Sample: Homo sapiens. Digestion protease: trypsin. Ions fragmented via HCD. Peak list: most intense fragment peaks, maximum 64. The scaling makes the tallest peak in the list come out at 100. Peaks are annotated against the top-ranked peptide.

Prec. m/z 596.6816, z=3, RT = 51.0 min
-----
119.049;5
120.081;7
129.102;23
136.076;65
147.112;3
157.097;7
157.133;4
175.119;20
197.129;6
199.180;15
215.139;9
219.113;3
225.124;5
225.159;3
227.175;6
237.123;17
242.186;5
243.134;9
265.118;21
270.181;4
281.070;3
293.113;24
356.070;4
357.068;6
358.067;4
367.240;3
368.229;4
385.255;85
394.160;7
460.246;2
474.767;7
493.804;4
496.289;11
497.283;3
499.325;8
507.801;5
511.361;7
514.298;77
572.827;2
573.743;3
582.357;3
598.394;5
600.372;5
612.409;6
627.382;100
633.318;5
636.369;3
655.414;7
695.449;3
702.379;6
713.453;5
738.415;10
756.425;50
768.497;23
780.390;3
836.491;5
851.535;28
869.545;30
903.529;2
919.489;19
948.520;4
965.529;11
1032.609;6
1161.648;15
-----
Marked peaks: a2 = 129.102, imm. Y = 136.076, b2 = 157.097, y1 = 175.119, int LT-H2O = 197.129, int LT = 215.139, int EI-H2O = 225.124, int TY-CO = 237.123, a3 = 242.186, int EI = 243.134, int TY = 265.118, b3 = 270.181, int YE = 293.113, y3-NH3 = 368.229, y3 = 385.255, int TYE = 394.160, y7++ = 460.246, y4-H2O = 496.289, b10-H2O++ = 507.801, b5 = 511.361, y4 = 514.298, b6 = 598.394, y5 = 627.382, b7 = 655.414, y6-H2O = 738.415, y6 = 756.425, b8 = 768.497, b9-H2O = 851.535, b9 = 869.545, y7 = 919.489, b10 = 1032.609, b11 = 1161.648
Candidate sequences:
#1 GVLKISGLTYEIEPIR (confident)
PTMs: none
Monoisotopic mass: 1787.0193 Da
Explained intensity: 82%
Bonds covered: 12 of 15
Species: Homo sapiens